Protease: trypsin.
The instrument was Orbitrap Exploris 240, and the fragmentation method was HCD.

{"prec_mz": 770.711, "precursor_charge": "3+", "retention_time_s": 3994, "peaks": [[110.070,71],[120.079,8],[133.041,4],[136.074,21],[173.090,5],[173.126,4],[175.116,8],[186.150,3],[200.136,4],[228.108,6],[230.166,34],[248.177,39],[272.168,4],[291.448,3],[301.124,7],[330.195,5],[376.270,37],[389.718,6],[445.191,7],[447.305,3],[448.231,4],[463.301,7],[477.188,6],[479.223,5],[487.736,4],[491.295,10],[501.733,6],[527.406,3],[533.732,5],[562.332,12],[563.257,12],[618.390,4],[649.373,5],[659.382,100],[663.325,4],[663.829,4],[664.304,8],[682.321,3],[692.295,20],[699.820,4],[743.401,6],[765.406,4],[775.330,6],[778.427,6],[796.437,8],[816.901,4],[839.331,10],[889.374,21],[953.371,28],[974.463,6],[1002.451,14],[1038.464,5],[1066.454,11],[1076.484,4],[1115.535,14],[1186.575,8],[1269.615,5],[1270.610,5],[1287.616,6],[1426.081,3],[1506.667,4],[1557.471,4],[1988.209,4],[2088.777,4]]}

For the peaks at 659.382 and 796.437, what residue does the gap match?
The two peaks differ by 137.055; this matches histidine (H), residue mass 137.059.

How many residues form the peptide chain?
15 amino acid residues.

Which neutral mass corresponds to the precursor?
From (m/z − 1.00728) × 3 we get 2309.111 Da.

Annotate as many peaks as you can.
376.270 y1 +K(tmt) | 491.295 y2 +D | 562.332 y3 +A | 659.382 y4 +P | 330.195 y4++ | 796.437 y5 +H | 448.231 b1 +(tmt)-W(diox) | 563.257 b2 +D | 692.295 b3 +E | 839.331 b4 +M(ox) | 953.371 b5 +N | 1066.454 b6 +I | 778.427 y5-H2O | 389.718 y5-H2O++ | 775.330 b4-CH4SO | 889.374 b5-CH4SO | 1002.451 b6-CH4SO | 1115.535 b7-CH4SO | 1186.575 b8-CH4SO | 1287.616 b9-CH4SO | 664.304 a3 | 1038.464 a6 | 173.090 AT internal | 301.124 YH internal | 110.070 imm. H | 136.074 imm. Y | 230.166 whole tag

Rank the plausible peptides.
(tmt)-W(diox)DEM(ox)NILATYHPADK(tmt), highly likely